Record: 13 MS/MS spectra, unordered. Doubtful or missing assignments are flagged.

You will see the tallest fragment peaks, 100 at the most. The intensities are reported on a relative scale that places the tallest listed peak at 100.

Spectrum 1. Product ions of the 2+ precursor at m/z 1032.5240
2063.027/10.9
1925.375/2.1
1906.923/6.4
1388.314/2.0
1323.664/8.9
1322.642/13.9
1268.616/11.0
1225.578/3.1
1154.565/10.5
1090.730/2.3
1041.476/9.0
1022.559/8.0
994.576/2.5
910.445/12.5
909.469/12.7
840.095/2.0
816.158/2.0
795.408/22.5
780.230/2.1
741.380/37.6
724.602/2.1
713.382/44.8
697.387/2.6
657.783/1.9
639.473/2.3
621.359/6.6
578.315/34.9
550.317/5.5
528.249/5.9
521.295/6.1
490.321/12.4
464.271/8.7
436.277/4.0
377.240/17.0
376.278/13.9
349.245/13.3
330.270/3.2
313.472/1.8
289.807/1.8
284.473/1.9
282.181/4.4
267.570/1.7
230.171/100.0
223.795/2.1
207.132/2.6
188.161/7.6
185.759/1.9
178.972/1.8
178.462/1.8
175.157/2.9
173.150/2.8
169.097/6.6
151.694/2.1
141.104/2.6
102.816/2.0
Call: (tmt)-FSGGYPALMDC(pam)MNK(tmt) selected as M+1 (high, 90%)
Backbone bonds with an ion: 12 of 13
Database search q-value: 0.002
Taxon: Mus musculus
Explained peaks:
y1: 376.28
y2: 490.32
y3: 621.36
y4: 795.41
y5: 910.45
y6: 1041.48
y7: 1154.57
y9: 1322.64
b1: 377.24
b2: 464.27
b3: 521.30
b4: 578.32
b5: 741.38
b7: 909.47
b8: 1022.56
b10: 1268.62
a1: 349.25
a2: 436.28
a4: 550.32
a5: 713.38
precursor: 2063.03
internal-PA-CO: 141.10
internal-PA: 169.10
internal-PAL: 282.18
internal-PALMD: 528.25
cleaved tag: 230.17

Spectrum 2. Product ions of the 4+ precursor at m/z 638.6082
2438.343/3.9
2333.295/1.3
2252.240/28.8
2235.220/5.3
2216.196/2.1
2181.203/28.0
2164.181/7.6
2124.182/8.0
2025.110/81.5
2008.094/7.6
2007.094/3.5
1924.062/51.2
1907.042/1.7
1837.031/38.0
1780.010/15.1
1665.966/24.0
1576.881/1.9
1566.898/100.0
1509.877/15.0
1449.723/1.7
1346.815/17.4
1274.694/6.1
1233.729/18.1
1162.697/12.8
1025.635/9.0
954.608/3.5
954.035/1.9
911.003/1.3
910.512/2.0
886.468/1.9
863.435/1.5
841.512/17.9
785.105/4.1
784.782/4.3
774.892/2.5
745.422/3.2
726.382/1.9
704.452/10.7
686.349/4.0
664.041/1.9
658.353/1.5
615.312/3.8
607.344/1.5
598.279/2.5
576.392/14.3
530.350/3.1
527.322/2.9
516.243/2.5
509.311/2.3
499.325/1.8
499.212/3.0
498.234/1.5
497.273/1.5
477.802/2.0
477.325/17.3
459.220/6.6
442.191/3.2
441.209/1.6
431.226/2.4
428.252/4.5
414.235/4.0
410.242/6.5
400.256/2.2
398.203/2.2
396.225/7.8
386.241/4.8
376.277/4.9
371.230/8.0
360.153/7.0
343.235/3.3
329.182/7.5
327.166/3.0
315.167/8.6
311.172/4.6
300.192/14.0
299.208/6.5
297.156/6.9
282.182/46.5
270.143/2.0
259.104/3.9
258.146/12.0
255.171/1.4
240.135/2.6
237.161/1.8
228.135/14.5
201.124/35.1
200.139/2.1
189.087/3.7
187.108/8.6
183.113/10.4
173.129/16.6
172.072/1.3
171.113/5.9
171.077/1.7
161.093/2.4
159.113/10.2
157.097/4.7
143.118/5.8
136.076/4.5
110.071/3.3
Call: ISVAGVTSGNVGYLAHAIHQVTK(tmt) (very high, 99%)
Backbone bonds with an ion: 22 of 22
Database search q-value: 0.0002
Taxon: Mus musculus
Explained peaks:
y1: 376.28
y2: 477.33
y3: 576.39
y4: 704.45
y5: 841.51
y6^2: 477.80
y7: 1025.64
y8: 1162.70
y9: 1233.73
y10: 1346.82
y11: 1509.88
y12: 1566.90
y13: 1665.97
y14: 1780.01
y15: 1837.03
y16: 1924.06
y17: 2025.11
y18: 2124.18
y19: 2181.20
y20: 2252.24
y22: 2438.34
b2: 201.12
b3: 300.19
b4: 371.23
b5: 428.25
b6: 527.32
b10: 886.47
y15-NH3^2: 910.51
y16-NH3: 1907.04
y17-H2O: 2007.09
y17-NH3: 2008.09
y19-NH3: 2164.18
y20-NH3: 2235.22
y21-H2O: 2333.30
b2-H2O: 183.11
b3-H2O: 282.18
b5-H2O: 410.24
b6-H2O: 509.31
a2: 173.13
a4: 343.24
a5: 400.26
a6: 499.33
internal-VA-CO: 143.12
internal-GV: 157.10
internal-SV-CO: 159.11
internal-TS-CO: 161.09
internal-TS-H2O: 171.08
internal-VA: 171.11
internal-GN: 172.07
internal-SV: 187.11
internal-TS: 189.09
internal-QV-CO: 200.14
internal-QV: 228.14
internal-SVA-H2O: 240.14
internal-SVA: 258.15
internal-SGN: 259.10
internal-QVT-H2O: 311.17
internal-SVAG: 315.17
internal-QVT: 329.18
internal-TSGN: 360.15
immonium H: 110.07
immonium Y: 136.08

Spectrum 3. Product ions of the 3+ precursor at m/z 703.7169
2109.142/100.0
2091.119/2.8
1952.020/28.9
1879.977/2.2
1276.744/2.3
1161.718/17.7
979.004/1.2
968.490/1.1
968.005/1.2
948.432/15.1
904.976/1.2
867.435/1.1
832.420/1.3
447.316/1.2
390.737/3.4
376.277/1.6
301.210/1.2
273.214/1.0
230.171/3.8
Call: (tmt)-ASGQEMN(deam)GK(tmt)NWAK(tmt) (high, 90%)
Backbone bonds with an ion: 5 of 12
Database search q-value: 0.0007
Taxon: Mus musculus
Explained peaks:
y1: 376.28
y2: 447.32
y6: 1161.72
y7: 1276.74
y12^2: 904.98
b1: 301.21
b7: 948.43
b12^2: 867.44
a1: 273.21
precursor: 2109.14
cleaved tag: 230.17

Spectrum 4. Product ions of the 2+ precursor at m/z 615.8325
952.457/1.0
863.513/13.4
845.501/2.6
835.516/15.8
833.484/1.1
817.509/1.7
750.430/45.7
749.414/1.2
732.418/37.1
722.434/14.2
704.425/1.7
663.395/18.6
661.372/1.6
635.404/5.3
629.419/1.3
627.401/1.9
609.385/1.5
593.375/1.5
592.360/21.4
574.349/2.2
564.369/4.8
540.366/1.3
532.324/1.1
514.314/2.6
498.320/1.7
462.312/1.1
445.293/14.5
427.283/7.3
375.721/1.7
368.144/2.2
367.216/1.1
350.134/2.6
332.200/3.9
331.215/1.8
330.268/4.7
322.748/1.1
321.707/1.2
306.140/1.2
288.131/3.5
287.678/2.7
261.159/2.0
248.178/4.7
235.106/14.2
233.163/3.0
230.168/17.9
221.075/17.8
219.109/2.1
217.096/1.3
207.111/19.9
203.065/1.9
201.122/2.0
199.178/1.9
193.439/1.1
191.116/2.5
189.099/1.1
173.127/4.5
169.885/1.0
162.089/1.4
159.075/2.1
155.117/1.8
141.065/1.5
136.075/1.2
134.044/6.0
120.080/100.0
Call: K(tmt)SFASLFSD (high, 90%)
Backbone bonds with an ion: 7 of 8
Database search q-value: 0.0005
Explained peaks:
y1: 134.04
y2: 221.08
y3: 368.14
b2: 445.29
b3: 592.36
b4: 663.40
b4^2: 332.20
b5: 750.43
b5^2: 375.72
b6: 863.51
y2-H2O: 203.07
y3-H2O: 350.13
b2-H2O: 427.28
b3-H2O: 574.35
b5-H2O: 732.42
b6-H2O: 845.50
a1: 330.27
a3: 564.37
a4: 635.40
a5: 722.43
a6: 835.52
internal-AS-H2O: 141.07
internal-AS: 159.08
internal-SL-CO: 173.13
internal-FA-CO: 191.12
internal-SL: 201.12
internal-SF-CO: 207.11
internal-SF-H2O: 217.10
internal-FA: 219.11
internal-LF-CO: 233.16
internal-SF: 235.11
internal-LF: 261.16
internal-SFA-H2O: 288.13
internal-SFA: 306.14
immonium F: 120.08
cleaved tag: 230.17

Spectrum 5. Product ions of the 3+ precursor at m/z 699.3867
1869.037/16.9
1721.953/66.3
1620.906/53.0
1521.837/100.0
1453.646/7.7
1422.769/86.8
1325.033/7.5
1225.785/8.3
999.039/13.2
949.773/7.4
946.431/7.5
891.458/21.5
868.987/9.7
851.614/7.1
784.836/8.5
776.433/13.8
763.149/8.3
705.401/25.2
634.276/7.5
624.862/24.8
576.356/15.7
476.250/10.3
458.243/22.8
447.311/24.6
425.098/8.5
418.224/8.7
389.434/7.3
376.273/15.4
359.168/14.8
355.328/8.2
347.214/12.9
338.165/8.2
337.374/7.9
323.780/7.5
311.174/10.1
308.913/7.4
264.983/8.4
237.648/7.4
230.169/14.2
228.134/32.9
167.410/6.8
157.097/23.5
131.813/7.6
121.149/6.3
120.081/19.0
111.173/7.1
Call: VGAFTVVC(pam)K(tmt)DAEEAK(tmt) (very high, 99%)
Backbone bonds with an ion: 14 of 14
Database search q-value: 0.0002
Taxon: Mus musculus
Explained peaks:
y1: 376.27
y2: 447.31
y3: 576.36
y4: 705.40
y5: 776.43
y6: 891.46
y7^2: 624.86
y8: 1422.77
y9: 1521.84
y10: 1620.91
y11: 1721.95
y12: 1869.04
y14^2: 999.04
b2: 157.10
b3: 228.13
b5: 476.25
b5-H2O: 458.24
immonium F: 120.08
cleaved tag: 230.17

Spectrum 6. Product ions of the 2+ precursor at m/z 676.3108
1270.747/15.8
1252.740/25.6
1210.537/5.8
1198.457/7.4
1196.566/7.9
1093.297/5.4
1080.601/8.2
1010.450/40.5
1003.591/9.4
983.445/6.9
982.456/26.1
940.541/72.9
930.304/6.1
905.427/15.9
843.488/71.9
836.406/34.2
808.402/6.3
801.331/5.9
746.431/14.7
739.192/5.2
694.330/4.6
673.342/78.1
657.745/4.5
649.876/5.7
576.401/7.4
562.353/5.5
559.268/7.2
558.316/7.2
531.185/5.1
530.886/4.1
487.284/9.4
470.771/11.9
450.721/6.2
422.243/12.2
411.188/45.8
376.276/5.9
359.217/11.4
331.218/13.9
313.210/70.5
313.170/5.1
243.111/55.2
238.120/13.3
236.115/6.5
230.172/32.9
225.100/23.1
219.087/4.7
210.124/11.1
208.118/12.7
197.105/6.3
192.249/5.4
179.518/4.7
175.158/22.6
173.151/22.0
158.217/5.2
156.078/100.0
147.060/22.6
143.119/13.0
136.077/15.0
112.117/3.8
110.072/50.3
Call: (tmt)-EQADYC(pam)VSH (very high, 99%)
Backbone bonds with an ion: 7 of 8
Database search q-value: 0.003
Taxon: Mus musculus
Specificity: one end was not made by the enzyme
Explained peaks:
y1: 156.08
y2: 243.11
b1: 359.22
b3: 558.32
b4: 673.34
b5: 836.41
b6: 1010.45
b8: 1196.57
y2-H2O: 225.10
a1: 331.22
a6: 982.46
immonium H: 110.07
immonium Y: 136.08
cleaved tag: 230.17

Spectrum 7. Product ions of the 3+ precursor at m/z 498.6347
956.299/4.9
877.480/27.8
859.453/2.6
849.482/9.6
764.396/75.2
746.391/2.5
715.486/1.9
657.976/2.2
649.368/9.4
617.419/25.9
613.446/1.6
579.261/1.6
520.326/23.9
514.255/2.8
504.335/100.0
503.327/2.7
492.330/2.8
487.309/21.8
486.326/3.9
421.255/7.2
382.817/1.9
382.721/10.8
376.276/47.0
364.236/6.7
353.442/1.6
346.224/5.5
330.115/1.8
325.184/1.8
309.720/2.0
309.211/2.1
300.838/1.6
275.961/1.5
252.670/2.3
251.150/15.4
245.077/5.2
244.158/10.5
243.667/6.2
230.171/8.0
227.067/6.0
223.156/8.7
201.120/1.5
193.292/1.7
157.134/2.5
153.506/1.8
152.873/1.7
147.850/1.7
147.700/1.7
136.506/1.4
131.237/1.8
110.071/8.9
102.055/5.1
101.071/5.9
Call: HLLGVEDLLQK(tmt) (very high, 99%)
Backbone bonds with an ion: 9 of 10
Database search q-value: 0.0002
Taxon: Mus musculus
Explained peaks:
y1: 376.28
y2: 504.34
y2^2: 252.67
y3: 617.42
y3^2: 309.21
b2: 251.15
b3: 364.24
b4: 421.26
b5: 520.33
b6: 649.37
b6^2: 325.18
b7: 764.40
b8: 877.48
y2-H2O: 486.33
y2-NH3: 487.31
y2-NH3^2: 244.16
b3-H2O: 346.22
b7-H2O: 746.39
a2: 223.16
a5: 492.33
a8: 849.48
internal-ED-H2O: 227.07
internal-ED: 245.08
immonium Q: 101.07
immonium E: 102.06
immonium H: 110.07
cleaved tag: 230.17

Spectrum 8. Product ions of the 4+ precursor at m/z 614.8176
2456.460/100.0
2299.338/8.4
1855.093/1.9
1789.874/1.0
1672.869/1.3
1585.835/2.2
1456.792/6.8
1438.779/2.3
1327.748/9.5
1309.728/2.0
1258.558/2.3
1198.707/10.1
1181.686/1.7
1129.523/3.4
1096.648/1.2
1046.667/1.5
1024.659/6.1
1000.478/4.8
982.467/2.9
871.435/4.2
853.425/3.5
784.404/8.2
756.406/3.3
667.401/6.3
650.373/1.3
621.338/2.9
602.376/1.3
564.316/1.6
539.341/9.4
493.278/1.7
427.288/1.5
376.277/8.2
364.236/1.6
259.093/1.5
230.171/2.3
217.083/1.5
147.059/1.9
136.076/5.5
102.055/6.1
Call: IIHEAGYSEEEC(pam)K(tmt)QYK(tmt) (very high, 99%)
Backbone bonds with an ion: 13 of 15
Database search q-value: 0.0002
Taxon: Mus musculus
Explained peaks:
y1: 376.28
y2: 539.34
y3: 667.40
y4: 1024.66
y5: 1198.71
y6: 1327.75
y7: 1456.79
y8: 1585.84
y9: 1672.87
b3: 364.24
b4: 493.28
b5: 564.32
b6: 621.34
b7: 784.40
b8: 871.44
b9: 1000.48
b10: 1129.52
b11: 1258.56
b13: 1789.87
y3-NH3: 650.37
y5-NH3: 1181.69
y6-H2O: 1309.73
y7-H2O: 1438.78
b8-H2O: 853.43
b9-H2O: 982.47
a7: 756.41
internal-SE: 217.08
internal-EE: 259.09
immonium E: 102.06
immonium Y: 136.08
cleaved tag: 230.17

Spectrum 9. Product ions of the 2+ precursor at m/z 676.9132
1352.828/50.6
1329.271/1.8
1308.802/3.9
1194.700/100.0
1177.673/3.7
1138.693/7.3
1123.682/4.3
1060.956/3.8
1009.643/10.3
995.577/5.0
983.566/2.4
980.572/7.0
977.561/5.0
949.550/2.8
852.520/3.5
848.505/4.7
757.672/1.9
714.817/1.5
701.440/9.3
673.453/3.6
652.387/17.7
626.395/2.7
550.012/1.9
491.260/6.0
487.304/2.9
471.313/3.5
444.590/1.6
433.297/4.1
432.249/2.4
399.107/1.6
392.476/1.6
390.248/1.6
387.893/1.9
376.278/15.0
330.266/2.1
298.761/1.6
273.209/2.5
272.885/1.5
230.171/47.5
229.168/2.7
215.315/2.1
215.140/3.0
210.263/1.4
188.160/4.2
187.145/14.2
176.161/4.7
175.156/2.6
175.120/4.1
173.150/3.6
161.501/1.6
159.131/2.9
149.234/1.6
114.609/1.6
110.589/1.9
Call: TIEK(tmt)FEK(tmt) (very high, 99%)
Backbone bonds with an ion: 6 of 6
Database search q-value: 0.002
Explained peaks:
y1: 376.28
y3: 652.39
y4: 1009.64
y5: 1138.69
y6^2: 626.40
b2: 215.14
b4: 701.44
b5: 848.51
b6: 977.56
y2-H2O: 487.30
a2: 187.15
precursor: 1352.83
cleaved tag: 230.17

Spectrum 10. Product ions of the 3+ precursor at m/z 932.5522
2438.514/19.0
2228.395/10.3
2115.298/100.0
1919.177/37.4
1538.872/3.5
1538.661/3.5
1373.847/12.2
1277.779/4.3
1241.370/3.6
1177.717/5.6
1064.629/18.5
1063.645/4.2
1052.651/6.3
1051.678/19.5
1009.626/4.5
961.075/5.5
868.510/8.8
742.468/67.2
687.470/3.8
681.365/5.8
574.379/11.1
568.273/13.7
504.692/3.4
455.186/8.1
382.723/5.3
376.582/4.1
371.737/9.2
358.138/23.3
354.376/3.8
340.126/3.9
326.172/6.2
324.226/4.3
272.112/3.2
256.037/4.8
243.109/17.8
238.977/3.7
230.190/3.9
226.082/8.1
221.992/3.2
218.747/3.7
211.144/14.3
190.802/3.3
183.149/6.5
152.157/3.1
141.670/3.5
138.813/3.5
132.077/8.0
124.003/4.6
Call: NQDPIIPVPLK(tmt)GQDPLVPAPTK(tmt) (high, 90%)
Backbone bonds with an ion: 10 of 21
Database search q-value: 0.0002
Taxon: Mus musculus
Explained peaks:
y3: 574.38
y5: 742.47
y5^2: 371.74
y8: 1051.68
y14: 1919.18
y15^2: 1009.63
y16: 2115.30
y17: 2228.40
y19: 2438.51
b2: 243.11
b3: 358.14
b4: 455.19
b5: 568.27
b6: 681.37
b2-NH3: 226.08
b3-H2O: 340.13
internal-PI-CO: 183.15
internal-PI: 211.14
internal-PII: 324.23
internal-DPI: 326.17
internal-PLK(tmt)GQD: 868.51

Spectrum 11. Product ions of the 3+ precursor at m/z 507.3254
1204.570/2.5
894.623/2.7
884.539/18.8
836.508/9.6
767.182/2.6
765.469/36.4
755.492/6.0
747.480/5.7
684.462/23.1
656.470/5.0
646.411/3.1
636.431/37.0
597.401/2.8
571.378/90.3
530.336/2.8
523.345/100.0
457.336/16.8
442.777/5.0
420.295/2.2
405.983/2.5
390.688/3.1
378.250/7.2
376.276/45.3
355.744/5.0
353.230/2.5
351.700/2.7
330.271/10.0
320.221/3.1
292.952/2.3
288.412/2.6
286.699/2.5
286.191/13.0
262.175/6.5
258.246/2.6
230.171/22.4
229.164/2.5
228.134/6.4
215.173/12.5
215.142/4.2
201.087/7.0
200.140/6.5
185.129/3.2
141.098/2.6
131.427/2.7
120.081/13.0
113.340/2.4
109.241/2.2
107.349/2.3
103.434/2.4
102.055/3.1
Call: K(tmt)VNLAELFK(tmt) (high, 90%); else (tmt)-KVNLAELFK(tmt) (very low, 5%)
Too few site-determining ions to place the modification firmly.
Backbone bonds with an ion: 7 of 8
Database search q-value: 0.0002
Taxon: Mus musculus
Explained peaks for the first candidate:
y1: 376.28
y2: 523.35
y2^2: 262.18
y3: 636.43
y4: 765.47
y5: 836.51
b2: 457.34
b3: 571.38
b3^2: 286.19
b4: 684.46
b5: 755.49
b5^2: 378.25
b6: 884.54
b6^2: 442.78
a1: 330.27
a4: 656.47
internal-LA: 185.13
internal-NL-CO: 200.14
internal-AE: 201.09
internal-NL: 228.13
immonium E: 102.06
immonium F: 120.08
cleaved tag: 230.17

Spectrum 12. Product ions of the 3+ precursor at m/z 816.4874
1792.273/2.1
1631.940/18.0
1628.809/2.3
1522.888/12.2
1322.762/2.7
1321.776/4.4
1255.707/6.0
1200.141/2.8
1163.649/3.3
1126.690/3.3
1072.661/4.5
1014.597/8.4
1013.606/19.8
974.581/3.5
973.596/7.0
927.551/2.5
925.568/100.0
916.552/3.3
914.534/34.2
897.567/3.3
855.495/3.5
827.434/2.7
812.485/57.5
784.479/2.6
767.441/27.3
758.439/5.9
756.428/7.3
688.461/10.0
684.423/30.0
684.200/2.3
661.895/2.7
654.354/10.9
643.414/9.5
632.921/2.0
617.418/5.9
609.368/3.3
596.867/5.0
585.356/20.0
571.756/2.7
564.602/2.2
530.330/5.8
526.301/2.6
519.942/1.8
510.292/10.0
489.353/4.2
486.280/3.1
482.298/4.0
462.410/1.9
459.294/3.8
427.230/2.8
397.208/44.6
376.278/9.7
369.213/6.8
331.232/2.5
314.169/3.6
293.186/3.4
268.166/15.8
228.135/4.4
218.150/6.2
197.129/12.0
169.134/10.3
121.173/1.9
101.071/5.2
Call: NGQLIQLPVAEIVVGDIAQIK(tmt) (high, 90%)
Backbone bonds with an ion: 11 of 20
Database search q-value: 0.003
Taxon: Mus musculus
Explained peaks:
y1: 376.28
y2: 489.35
y3: 617.42
y4: 688.46
y6: 916.55
y7: 973.60
y8: 1072.66
y15^2: 897.57
b5: 526.30
b6: 654.35
b7: 767.44
b11: 1163.65
immonium Q: 101.07

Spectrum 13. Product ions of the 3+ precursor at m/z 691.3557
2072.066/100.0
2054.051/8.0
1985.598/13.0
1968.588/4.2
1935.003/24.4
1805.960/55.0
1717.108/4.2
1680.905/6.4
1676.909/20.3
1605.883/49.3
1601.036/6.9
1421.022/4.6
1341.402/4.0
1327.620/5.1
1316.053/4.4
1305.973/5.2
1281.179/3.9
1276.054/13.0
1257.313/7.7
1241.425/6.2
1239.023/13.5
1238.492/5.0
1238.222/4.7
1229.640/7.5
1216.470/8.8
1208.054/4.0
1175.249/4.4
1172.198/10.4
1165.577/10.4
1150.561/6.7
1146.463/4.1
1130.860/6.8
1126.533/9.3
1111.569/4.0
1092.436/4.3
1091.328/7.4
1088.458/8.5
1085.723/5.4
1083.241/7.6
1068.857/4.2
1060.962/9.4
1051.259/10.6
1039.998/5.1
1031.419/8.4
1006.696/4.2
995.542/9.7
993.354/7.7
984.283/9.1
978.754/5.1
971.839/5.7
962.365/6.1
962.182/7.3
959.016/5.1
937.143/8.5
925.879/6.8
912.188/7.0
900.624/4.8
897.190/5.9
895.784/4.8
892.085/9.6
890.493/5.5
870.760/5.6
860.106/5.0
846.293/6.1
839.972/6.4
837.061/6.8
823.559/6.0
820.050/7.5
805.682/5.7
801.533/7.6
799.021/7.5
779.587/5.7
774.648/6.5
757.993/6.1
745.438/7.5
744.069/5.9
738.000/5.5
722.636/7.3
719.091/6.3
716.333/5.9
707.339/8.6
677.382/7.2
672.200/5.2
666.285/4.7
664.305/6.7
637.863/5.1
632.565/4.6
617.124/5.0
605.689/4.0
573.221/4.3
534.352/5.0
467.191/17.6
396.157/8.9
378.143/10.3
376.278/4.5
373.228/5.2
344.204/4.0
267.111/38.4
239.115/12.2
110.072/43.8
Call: HEEAPGHRPTTNPNASK(tmt) (low, 50%)
Explained peaks:
y1: 376.28
y3: 534.35
y5: 745.44
y5^2: 373.23
y13: 1605.88
y14: 1676.91
y15: 1805.96
y16: 1935.00
b2: 267.11
b3: 396.16
b4: 467.19
b12: 1327.62
b12^2: 664.31
y16-H2O^2: 959.02
b3-H2O: 378.14
a2: 239.12
precursor: 2072.07
immonium H: 110.07

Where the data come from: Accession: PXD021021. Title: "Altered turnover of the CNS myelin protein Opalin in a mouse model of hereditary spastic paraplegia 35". Sample species: Mus musculus. The proteins had been digested by trypsin. The data come from LTQ Orbitrap Velos. Charge deconvolution was applied to those fragments whose charge was readable.